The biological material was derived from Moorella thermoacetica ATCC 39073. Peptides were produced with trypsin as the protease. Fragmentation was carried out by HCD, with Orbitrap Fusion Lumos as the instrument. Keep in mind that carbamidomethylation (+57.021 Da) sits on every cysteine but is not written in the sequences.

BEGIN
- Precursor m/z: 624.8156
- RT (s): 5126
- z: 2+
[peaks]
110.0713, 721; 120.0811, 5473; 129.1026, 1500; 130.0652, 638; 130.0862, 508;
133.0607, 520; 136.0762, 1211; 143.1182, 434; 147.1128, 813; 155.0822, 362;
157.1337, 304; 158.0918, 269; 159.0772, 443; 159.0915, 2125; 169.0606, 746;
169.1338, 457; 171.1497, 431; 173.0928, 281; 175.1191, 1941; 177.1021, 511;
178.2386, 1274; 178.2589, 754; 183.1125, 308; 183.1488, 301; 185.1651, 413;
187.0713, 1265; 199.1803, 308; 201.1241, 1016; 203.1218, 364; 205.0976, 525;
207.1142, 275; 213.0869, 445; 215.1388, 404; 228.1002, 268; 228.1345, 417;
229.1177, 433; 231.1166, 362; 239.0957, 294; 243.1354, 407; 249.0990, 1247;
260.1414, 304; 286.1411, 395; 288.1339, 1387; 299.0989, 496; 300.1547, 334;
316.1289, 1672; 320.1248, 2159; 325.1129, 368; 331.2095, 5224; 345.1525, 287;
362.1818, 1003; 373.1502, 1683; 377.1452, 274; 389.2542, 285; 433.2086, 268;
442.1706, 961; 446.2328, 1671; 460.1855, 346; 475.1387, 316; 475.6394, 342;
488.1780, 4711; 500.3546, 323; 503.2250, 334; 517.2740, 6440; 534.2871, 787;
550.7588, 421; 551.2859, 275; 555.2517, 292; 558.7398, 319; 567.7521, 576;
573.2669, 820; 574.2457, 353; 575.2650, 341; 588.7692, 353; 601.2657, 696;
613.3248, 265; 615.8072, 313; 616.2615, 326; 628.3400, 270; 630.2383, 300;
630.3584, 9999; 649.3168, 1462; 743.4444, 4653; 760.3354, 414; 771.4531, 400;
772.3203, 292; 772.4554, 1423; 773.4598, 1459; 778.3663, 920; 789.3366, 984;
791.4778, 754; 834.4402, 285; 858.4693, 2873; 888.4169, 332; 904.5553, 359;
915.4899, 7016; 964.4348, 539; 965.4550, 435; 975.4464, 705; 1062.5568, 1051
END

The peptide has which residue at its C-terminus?
Arginine [R].

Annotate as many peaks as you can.
  175.1191 y1+
  331.2095 y3+
  446.2328 y4+
  517.2740 y5+
  630.3584 y6+
  743.4444 y7+
  858.4693 y8+
  915.4899 y9+
  1062.5568 y10+
  187.0713 b2+
  975.4464 b10+
  158.0918 y1-NH3+
  551.2859 y11-H2O++
  169.0606 b2-H2O+
  316.1289 b3-H2O+
  373.1502 b4-H2O+
  488.1780 b5-H2O+
  601.2657 b6-H2O+
  159.0772 a2+
  615.8072 precursor-H2O++
  177.1021 internal GF-CO
  201.1241 internal DI-CO
  205.0976 internal GF
  229.1177 internal DI
  286.1411 internal GDI
  300.1547 internal LAD
  320.1248 internal FGD
  377.1452 internal GFGD
  433.2086 internal FGDI
  120.0811 Imm-F

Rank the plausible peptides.
EGFGDILADGVR, probability 99%

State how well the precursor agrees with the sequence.
Theoretical m/z 624.8146; mass error +1.6 ppm.

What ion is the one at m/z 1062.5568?
At m/z 1062.5568: y10+, corresponding to the last 10 residues (FGDILADGVR), charge 1+.

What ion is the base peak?
The peak at m/z 630.3584 is y6+: the last 6 residues (LADGVR), charge 1+.

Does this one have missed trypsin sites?
Missed cleavages: none.